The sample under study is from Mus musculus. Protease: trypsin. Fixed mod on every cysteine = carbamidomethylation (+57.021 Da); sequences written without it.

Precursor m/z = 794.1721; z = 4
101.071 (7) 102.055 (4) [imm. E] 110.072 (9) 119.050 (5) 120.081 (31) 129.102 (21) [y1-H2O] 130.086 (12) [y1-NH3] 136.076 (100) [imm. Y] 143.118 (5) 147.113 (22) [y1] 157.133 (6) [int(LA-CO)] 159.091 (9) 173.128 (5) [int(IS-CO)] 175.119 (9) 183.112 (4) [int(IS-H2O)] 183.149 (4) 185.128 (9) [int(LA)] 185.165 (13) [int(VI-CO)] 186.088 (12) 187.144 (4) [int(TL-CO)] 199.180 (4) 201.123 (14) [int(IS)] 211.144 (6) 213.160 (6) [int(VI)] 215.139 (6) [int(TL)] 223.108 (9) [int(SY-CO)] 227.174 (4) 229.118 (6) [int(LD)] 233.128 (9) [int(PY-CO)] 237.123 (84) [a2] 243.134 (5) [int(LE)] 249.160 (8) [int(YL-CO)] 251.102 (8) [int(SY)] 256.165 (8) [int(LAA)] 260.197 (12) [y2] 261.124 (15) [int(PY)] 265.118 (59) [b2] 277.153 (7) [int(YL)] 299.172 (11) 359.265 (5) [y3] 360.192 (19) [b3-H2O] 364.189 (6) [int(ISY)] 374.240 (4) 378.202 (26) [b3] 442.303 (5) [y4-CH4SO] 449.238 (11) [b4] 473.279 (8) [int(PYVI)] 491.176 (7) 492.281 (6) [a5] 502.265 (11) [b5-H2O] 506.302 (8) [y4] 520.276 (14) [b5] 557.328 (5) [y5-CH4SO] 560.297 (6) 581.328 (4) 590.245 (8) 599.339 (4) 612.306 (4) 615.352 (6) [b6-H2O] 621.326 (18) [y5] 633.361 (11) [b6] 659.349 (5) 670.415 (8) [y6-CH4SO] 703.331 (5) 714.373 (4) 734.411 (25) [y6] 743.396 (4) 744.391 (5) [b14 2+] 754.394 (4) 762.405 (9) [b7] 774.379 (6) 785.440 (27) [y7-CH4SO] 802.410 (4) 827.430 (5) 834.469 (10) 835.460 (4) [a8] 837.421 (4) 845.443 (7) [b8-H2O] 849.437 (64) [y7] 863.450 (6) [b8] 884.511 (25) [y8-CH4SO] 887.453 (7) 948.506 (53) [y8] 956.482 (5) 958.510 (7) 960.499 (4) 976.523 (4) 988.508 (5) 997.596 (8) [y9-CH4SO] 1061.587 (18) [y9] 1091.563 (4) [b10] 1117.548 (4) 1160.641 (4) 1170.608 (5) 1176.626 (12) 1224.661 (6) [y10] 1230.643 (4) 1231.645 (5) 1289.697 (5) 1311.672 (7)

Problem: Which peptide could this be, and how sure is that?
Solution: TYLAALETLDNGKPYVISYLVDLDM(+15.99)VLK (0.99)

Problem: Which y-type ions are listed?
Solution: y1, y2, y3, y4, y5, y6, y7, y8, y9 and y10.

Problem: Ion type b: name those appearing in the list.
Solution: b2, b3, b4, b5, b6, b7, b8, b10 and b14.